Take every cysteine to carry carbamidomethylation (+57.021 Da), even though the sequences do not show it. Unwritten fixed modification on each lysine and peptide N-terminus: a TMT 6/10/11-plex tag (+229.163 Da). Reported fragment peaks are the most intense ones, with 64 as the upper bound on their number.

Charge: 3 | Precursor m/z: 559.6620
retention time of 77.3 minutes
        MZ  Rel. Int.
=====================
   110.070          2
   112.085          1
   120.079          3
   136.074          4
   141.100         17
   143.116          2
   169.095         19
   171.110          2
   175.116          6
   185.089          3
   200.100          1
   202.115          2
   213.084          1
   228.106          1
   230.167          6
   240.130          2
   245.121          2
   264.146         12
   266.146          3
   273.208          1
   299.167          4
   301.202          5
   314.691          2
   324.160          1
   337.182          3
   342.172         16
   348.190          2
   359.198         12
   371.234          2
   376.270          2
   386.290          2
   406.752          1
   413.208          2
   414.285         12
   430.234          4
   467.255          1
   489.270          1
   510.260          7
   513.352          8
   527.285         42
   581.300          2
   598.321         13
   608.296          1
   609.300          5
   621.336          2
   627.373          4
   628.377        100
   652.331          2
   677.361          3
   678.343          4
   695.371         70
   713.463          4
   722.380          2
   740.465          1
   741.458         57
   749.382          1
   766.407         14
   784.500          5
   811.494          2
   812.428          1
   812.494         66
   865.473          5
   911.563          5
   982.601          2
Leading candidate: ALVDLAVAPAPAPSR
Assignment confidence: 99%
Other candidates: none
Mods: only the fixed ones; Chemical formula: C73[13C]4H130N19[15N]O21; Mass error: -10.9 ppm; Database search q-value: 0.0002; Neutral mass: 1675.964 Da; Residues the ladder does not order: P13-S14
Marked peaks: 628.38 [b(4)+] | 695.37 [y(7)+] | 812.49 [b(6)+] | 741.46 [b(5)+] | 527.29 [y(5)+] | 169.10 [AP internal] | 141.10 [AP-CO internal] | 342.17 [y(3)-NH3+] | 766.41 [y(8)+] | 598.32 [y(6)+] | 264.15 [y(5)++] | 359.20 [y(3)+] | 414.29 [b(2)+] | 513.35 [b(3)+] | 510.26 [y(5)-NH3+] | 175.12 [y(1)+] | 230.17 [intact tag] | 784.50 [a(6)+] | 911.56 [b(7)+] | 865.47 [y(9)+] | 301.20 [b(1)+] | 430.23 [y(4)+] | 713.46 [a(5)+] | 678.34 [y(7)-NH3+] | 337.18 [APAP internal] | 266.15 [PAP internal] | 185.09 [PS internal] | 677.36 [y(7)-H2O+] | 982.60 [b(8)+] | 240.13 [APA internal] | 413.21 [y(4)-NH3+] | 581.30 [y(6)-NH3+] | 171.11 [AV internal] | 386.29 [a(2)+] | 143.12 [AV-CO internal] | 245.12 [y(2)-NH3+] | 348.19 [y(7)++] | 273.21 [a(1)+] | 112.09 [Imm-R-NH3] | 749.38 [y(8)-NH3+]

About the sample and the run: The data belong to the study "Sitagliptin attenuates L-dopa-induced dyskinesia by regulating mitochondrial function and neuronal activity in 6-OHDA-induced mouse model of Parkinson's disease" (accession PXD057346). The sample originates from Mus musculus. Sample conditions: run type: fraction series; material: striatum; mixed conditions: vehicle + L-dopa and sitagliptin + L-dopa; fraction: fraction 11. Enzymatic digestion was performed using trypsin. The spectra come from Orbitrap Exploris 240, and fragmentation was by HCD.